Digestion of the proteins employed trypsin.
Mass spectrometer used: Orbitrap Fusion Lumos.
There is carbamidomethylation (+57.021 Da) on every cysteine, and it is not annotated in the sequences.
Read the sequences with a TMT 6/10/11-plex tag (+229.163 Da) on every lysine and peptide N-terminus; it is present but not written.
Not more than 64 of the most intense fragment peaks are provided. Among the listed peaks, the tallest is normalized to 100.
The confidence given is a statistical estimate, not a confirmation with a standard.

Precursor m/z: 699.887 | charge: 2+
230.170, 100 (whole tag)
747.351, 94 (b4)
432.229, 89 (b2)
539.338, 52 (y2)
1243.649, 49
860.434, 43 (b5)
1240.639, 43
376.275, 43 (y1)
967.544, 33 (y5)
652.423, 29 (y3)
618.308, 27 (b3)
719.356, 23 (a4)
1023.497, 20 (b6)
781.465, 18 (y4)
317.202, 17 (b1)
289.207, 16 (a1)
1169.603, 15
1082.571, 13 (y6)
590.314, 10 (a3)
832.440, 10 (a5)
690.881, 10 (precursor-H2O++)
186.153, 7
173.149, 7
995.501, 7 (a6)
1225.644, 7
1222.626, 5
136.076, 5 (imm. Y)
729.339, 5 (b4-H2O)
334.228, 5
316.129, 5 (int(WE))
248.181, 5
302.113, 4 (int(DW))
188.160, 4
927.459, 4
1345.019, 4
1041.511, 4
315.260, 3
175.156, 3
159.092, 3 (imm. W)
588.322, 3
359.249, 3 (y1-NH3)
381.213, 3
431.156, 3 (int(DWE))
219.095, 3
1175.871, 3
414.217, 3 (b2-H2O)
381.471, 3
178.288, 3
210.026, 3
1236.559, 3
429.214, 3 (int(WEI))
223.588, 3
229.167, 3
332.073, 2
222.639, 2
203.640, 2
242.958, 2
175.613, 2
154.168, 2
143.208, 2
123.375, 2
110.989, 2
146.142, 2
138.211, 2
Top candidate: SDWEIYK
Probability correct: 99%
Other candidates: nothing close
Mods: only the fixed ones | Chemical formula: C60[13C]8H101N11[15N]2O18 | Explained intensity: 76% | Backbone bonds with an ion: 6 of 6 | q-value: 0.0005